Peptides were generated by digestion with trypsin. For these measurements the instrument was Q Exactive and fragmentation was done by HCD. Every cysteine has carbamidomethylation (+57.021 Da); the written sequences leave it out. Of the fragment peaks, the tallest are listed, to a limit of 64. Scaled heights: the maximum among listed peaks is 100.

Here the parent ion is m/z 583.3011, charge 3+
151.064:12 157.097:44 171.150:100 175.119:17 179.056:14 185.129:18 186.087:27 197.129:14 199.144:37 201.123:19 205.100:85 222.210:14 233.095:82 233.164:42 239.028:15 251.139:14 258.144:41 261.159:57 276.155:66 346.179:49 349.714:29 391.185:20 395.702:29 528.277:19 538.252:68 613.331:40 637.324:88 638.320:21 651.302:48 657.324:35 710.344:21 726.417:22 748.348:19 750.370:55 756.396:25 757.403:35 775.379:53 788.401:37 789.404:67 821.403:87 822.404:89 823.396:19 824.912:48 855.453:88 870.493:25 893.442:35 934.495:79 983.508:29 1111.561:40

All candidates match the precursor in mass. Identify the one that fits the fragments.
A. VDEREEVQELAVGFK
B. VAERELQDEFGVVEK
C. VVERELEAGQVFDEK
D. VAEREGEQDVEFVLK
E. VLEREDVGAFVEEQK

Candidate C, VVERELEAGQVFDEK.

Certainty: 0.99
Peak annotations:
mz,ion
171.150,a2
186.087,GQ internal
199.144,b2
258.144,y2-H2O
276.155,y2
391.185,y3
528.277,EREL internal
538.252,y4
613.331,b5
637.324,y5
726.417,b6
748.348,y6-NH3
775.379,y13^2
822.404,y7
824.912,y14^2
855.453,b7
893.442,y8
983.508,b9
1111.561,b10